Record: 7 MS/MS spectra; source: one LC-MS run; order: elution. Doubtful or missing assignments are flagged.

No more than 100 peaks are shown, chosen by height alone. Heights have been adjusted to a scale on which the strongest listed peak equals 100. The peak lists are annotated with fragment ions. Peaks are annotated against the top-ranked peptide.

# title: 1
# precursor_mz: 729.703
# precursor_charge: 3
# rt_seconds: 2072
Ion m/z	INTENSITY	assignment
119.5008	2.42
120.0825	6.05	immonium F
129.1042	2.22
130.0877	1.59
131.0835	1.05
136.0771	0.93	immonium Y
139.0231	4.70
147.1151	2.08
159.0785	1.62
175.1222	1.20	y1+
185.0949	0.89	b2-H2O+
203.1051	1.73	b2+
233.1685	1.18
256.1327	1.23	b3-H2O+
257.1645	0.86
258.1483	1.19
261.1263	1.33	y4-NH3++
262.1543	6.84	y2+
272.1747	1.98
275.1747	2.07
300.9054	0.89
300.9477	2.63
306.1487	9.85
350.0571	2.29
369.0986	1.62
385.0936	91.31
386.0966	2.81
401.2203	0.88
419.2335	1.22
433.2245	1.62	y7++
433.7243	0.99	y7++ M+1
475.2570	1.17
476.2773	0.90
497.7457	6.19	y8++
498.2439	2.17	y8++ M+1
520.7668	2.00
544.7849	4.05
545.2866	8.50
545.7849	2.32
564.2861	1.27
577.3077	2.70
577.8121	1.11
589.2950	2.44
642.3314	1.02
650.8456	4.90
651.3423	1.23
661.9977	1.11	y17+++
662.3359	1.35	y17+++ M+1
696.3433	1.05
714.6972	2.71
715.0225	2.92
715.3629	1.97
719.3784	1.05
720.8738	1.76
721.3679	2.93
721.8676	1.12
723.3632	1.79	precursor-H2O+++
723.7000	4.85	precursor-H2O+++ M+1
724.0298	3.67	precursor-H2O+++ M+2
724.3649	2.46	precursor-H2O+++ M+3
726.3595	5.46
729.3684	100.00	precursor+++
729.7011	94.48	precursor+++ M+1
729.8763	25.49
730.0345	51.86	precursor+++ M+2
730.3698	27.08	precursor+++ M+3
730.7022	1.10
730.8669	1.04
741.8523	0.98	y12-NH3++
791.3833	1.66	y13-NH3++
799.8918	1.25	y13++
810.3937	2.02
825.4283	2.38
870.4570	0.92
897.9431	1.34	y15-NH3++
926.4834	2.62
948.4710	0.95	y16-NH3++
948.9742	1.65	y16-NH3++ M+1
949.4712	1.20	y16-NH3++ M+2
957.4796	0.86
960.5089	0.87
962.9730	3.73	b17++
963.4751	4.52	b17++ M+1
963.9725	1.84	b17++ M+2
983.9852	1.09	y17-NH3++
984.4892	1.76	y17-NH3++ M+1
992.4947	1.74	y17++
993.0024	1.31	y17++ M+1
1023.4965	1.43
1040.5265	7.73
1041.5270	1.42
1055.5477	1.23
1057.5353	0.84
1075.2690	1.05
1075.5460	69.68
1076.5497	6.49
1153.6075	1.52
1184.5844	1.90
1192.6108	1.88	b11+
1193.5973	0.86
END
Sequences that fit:
* TTATNVVAYRDENGRFESR at M+1 [probable]
Molecular formula: C91H144N30O33; Intensity explained: 52%

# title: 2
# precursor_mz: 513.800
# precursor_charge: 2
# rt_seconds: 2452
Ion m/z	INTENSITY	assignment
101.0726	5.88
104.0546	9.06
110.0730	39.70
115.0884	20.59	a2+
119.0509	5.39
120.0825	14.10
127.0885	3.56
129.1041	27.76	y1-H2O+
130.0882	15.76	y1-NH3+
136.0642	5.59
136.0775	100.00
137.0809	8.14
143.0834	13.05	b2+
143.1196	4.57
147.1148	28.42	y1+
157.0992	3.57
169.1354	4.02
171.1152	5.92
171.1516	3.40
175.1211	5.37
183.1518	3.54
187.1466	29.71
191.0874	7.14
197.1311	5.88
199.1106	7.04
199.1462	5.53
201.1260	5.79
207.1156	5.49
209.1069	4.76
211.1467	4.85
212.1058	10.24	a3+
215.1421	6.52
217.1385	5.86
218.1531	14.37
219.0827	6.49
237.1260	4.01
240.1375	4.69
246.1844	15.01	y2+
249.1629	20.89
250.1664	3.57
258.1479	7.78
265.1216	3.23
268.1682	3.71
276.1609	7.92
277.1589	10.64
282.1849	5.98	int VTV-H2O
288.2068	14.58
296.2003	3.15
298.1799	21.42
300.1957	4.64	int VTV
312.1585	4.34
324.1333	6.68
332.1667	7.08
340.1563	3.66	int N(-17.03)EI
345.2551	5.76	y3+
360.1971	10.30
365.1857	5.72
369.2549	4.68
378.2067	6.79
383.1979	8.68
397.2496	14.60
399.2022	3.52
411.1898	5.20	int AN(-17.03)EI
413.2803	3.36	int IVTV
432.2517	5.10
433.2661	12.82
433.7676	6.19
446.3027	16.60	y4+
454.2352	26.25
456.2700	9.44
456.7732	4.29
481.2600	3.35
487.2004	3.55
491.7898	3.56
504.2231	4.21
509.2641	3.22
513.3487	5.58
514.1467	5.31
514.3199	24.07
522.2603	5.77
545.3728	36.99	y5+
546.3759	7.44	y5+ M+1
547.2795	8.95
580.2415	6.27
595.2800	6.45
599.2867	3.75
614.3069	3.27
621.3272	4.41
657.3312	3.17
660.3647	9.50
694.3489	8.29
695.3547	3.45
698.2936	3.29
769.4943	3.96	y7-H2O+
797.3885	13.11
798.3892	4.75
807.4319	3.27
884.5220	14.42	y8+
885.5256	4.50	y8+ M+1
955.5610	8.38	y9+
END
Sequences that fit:
* AAN(-17.03)EIVTVVK [likely]

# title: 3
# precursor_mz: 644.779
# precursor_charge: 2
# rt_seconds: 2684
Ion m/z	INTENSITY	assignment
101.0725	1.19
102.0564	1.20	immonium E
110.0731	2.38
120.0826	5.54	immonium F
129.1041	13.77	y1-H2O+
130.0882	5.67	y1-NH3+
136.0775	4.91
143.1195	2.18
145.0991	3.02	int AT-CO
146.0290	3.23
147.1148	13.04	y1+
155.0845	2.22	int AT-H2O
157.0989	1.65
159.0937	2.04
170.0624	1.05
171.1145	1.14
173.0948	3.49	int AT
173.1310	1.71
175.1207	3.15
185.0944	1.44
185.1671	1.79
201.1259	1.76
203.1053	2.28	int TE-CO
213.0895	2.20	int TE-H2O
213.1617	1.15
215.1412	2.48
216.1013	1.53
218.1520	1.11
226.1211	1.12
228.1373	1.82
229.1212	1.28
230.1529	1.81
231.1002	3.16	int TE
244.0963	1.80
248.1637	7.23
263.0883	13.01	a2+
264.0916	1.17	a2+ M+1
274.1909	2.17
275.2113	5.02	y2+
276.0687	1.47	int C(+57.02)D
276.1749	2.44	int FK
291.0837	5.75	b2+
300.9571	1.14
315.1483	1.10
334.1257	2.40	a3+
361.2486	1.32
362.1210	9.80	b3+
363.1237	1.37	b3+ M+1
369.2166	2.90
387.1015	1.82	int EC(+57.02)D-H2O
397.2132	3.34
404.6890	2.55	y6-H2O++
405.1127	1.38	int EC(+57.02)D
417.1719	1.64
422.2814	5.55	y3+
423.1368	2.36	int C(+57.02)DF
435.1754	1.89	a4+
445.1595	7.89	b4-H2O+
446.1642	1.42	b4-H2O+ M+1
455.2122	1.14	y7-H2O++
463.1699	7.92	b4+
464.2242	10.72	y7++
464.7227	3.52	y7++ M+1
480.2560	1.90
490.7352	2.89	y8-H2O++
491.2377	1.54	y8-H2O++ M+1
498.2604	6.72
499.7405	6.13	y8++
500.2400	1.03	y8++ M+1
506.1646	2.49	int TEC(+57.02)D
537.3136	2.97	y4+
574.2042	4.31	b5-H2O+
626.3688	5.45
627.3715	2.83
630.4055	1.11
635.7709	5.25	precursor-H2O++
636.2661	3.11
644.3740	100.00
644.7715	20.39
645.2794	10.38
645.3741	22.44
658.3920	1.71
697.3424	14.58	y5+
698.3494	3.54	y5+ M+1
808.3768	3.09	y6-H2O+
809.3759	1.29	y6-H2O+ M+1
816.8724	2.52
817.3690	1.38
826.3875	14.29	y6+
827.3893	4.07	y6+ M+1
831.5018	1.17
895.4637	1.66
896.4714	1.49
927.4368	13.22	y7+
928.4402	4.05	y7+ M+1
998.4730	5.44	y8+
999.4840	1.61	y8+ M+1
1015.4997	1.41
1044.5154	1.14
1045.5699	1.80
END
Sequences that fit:
* C(+39.99)FATEC(+57.02)DFKK [likely]

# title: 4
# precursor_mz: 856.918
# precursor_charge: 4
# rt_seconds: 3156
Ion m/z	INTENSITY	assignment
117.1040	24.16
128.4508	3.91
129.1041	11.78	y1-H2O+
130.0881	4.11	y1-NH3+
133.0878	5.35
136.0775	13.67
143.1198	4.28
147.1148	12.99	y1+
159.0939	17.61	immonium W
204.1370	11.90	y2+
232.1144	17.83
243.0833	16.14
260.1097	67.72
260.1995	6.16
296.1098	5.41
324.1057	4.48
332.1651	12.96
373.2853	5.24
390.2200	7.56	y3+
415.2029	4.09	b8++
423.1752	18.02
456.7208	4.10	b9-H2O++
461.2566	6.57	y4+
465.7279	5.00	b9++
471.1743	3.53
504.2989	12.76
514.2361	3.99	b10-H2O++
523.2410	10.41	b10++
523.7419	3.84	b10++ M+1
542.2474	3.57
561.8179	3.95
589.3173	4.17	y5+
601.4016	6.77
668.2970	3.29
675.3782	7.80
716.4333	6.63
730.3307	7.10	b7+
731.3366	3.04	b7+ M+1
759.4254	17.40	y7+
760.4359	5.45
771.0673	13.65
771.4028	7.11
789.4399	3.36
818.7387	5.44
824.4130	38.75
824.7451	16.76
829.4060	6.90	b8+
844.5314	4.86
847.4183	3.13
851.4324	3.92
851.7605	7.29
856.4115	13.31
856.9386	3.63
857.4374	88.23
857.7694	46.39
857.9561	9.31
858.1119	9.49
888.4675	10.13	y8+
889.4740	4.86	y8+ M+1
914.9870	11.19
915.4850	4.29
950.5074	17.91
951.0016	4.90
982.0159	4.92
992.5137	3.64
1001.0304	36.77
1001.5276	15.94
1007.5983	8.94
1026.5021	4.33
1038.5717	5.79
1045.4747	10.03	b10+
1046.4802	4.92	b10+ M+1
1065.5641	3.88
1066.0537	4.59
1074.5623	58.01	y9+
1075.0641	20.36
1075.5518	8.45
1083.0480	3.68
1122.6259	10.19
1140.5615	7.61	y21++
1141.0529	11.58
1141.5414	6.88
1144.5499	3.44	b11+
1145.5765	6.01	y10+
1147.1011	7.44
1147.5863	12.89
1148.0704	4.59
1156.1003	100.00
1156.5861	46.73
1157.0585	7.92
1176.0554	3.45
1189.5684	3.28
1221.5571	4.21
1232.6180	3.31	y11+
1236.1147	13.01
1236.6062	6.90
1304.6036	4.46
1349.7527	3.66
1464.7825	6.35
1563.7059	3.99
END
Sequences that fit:
* TTHTAAM(+15.99)VTDVGGVDDKSFNQSAWEGLQAWGK at M+1 [confident]
Molecular formula: C148H223N41O51S; Intensity explained: 21%

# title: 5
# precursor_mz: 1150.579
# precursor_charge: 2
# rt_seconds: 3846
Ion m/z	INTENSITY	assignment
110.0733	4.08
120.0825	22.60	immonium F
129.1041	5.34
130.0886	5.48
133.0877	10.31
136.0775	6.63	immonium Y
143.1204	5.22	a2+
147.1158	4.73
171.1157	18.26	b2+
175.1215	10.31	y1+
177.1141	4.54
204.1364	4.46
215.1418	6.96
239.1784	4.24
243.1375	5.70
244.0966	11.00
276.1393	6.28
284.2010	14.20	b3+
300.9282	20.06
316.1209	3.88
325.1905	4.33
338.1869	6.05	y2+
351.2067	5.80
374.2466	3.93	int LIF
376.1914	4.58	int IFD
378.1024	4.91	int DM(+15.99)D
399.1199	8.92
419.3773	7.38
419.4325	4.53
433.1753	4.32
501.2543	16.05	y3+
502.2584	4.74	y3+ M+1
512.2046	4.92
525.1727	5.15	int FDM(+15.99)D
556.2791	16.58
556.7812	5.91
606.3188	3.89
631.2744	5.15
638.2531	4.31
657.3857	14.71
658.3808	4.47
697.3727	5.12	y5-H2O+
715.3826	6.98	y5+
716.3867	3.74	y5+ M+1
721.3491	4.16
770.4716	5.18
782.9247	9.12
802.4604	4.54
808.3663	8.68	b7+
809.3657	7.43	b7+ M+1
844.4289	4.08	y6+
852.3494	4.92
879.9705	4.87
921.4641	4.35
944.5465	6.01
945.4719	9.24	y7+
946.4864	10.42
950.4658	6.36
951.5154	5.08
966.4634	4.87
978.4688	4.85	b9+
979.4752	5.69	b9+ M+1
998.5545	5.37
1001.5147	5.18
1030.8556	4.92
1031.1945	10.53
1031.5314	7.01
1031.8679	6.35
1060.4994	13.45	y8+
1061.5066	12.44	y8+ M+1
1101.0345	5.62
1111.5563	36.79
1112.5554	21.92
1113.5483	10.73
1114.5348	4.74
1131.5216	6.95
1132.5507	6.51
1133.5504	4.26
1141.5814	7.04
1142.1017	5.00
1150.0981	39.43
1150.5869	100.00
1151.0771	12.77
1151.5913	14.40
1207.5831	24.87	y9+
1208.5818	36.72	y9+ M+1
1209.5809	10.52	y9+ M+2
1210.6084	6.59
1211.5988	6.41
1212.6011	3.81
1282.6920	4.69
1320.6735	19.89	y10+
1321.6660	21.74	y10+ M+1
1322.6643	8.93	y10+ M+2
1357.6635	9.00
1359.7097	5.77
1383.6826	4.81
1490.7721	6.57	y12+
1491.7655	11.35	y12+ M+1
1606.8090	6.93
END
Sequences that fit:
* AVIFDM(+15.99)DGLIFDTETLYYR at M+2 [confident]
Molecular formula: C106H156N22O33S; Intensity explained: 36%

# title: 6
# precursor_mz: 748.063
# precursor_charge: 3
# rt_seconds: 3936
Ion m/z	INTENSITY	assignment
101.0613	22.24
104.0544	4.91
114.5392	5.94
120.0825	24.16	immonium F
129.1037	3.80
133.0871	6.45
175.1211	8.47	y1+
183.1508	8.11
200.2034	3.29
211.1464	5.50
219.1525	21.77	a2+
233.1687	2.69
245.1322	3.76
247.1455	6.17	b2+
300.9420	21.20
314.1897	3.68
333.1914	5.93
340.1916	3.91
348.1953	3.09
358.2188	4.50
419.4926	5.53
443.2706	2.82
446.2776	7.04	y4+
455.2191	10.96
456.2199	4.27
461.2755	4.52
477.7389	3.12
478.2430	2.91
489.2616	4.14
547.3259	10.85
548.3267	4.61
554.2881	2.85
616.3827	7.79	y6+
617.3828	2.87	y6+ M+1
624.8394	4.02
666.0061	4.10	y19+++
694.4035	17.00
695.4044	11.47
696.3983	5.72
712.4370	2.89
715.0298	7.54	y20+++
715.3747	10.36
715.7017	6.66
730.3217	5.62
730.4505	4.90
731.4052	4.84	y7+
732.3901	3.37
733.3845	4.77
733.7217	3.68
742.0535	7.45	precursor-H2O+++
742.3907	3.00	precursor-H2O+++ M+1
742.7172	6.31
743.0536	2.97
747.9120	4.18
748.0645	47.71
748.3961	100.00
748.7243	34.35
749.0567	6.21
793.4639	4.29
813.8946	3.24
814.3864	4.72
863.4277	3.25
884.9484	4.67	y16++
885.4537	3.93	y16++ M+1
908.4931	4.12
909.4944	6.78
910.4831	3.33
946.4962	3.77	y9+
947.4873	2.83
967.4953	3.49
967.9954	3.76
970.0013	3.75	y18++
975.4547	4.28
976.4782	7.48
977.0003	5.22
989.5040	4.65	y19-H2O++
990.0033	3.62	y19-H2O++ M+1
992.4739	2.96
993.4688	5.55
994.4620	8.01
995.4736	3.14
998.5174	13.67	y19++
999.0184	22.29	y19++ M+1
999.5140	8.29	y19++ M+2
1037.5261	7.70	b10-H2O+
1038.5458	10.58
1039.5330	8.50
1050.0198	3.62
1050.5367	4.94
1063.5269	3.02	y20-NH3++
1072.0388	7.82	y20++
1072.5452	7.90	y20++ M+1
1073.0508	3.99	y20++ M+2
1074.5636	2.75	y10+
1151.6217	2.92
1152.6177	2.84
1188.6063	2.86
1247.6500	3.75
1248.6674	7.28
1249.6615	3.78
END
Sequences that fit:
* VFGGLTLLDTLQSQDGISALR with a calcium ion in place of two protons (+37.947 Da) (unlocalised) [probable]

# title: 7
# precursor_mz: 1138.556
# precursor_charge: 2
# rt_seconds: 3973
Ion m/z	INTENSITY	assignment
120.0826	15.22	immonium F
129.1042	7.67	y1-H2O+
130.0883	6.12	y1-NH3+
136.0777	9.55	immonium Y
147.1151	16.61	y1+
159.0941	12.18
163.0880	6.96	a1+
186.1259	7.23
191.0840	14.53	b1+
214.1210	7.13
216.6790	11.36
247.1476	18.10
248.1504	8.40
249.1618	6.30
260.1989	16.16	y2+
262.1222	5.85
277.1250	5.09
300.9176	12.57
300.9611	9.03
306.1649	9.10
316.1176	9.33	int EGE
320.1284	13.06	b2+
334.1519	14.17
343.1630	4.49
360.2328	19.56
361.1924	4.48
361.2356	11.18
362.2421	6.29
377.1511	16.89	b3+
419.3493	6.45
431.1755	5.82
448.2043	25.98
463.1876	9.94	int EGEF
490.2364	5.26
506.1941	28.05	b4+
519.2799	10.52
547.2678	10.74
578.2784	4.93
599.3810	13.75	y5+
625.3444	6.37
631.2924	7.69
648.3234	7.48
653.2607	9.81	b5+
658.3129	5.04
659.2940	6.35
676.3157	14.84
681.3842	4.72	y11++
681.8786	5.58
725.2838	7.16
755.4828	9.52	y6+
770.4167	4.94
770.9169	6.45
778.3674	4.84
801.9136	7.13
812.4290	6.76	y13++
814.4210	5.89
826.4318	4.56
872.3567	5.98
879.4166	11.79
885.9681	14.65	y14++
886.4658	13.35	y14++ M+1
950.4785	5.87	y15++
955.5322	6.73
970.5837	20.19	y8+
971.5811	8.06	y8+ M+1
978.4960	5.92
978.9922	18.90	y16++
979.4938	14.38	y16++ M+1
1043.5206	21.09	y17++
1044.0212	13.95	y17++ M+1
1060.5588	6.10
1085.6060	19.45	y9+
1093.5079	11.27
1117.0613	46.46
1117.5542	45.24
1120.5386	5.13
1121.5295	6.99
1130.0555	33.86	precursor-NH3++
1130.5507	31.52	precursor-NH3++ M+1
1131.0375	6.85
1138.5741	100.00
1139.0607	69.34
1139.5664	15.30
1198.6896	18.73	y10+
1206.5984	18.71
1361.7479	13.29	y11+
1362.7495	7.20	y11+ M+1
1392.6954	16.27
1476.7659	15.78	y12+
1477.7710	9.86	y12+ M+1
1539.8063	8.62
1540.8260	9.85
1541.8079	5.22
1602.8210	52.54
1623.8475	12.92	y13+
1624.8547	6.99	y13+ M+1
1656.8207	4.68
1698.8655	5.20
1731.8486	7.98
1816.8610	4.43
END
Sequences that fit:
* (+43.01)-FEGEFFDYLDSQRPEILK [probable]
Molecular formula: C105H150N24O33; Intensity explained: 39%

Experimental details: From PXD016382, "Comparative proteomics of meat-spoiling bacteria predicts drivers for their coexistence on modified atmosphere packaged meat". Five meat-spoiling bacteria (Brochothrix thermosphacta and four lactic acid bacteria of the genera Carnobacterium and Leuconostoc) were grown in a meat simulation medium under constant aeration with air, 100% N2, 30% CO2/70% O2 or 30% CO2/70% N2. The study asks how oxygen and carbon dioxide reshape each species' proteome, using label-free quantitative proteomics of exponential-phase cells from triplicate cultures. Sample details: material: bacterial cells; medium: meat simulation medium; time: exponential growth phase. The digestion used trypsin. Fragmentation: HCD; instrument: Q Exactive HF-X.